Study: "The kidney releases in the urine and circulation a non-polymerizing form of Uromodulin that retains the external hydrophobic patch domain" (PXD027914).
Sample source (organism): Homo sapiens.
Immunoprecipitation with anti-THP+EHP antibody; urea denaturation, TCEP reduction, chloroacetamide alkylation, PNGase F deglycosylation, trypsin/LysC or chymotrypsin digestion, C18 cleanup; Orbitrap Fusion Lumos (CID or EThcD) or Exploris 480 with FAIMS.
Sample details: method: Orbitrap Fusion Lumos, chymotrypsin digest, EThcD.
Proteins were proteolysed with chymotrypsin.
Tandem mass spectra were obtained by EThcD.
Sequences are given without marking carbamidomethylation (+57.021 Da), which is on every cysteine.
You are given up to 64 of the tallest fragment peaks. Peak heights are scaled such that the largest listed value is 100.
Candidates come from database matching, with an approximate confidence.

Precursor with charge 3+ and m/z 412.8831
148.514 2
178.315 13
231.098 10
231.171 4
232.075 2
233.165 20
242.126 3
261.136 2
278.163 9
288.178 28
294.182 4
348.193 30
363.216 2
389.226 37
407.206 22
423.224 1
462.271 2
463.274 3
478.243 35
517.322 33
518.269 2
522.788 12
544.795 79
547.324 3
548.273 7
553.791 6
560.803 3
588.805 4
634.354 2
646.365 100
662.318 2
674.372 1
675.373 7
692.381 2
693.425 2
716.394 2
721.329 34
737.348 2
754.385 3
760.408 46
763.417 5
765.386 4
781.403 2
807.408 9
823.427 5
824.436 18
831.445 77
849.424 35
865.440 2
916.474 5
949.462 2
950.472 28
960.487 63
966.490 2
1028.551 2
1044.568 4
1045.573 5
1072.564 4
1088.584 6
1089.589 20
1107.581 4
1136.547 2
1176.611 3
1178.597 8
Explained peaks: y2 +KF = 294.18, y3 +E = 423.22, y6 +ENA = 737.35, y7 +K = 865.44, y8 +T = 966.49, z2 +KF = 278.16, z3 +E = 407.21, z4 +A = 478.24, z6 +EN = 721.33, z7 +K = 849.42, z8 +T = 950.47, z9++ +R = 553.79, c2 +NR = 288.18, c3 +T = 389.23, c4 +K = 517.32, c5 +E = 646.37, c6 +N = 760.41, c7 +A = 831.45, c8 +E = 960.49, c9 +K = 1088.58, c9++ = 544.80, y8-NH3 = 949.46, z9+H = 1107.58
Assignment: NRTKENAEKF (prob. 99%)
Mods: none; Molecular formula: C52H85N17O18; Explained intensity: 73%; Bonds covered: 9 of 9; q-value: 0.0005; Source protein: Ketimine reductase mu-crystallin (CRYM, Q14894); Position in protein: 168-177; Protein's organism: Homo sapiens; Neutral mass: 1235.627 Da; Order not shown by the fragments: none